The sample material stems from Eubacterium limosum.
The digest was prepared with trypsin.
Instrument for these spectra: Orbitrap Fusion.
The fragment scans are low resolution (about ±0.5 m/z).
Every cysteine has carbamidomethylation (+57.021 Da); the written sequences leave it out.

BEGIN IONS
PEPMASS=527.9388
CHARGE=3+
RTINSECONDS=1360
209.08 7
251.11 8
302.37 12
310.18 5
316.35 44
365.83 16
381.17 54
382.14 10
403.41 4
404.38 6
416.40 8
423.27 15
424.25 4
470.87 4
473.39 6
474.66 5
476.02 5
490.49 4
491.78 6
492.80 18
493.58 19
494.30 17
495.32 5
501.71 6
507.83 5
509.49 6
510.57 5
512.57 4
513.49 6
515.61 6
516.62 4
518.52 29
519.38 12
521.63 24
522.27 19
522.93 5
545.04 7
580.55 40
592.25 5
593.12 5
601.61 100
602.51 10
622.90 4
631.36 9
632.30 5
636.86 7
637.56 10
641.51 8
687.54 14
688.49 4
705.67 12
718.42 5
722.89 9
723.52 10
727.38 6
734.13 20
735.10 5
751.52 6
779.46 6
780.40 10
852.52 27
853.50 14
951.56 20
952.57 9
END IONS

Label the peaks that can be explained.
209.08: b2
310.18: y2
316.35: b6^2
365.83: b7^2
381.17: b4
382.14: b4 13C
416.40: b8^2
423.27: y3
424.25: y3 13C
494.30: b5
495.32: b5 13C
522.27: prec-18^3
522.93: b10^2
545.04: y9^2
580.55: b11^2
601.61: y10^2
631.36: b6
632.30: b6 13C
636.86: b12^2
687.54: y12^2
718.42: b13^2
722.89: y13^2
751.52: y6
852.52: y7
853.50: y7 13C
951.56: y8
952.57: y8 13C

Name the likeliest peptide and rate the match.
HAGDLHVTNVDIYK (99%)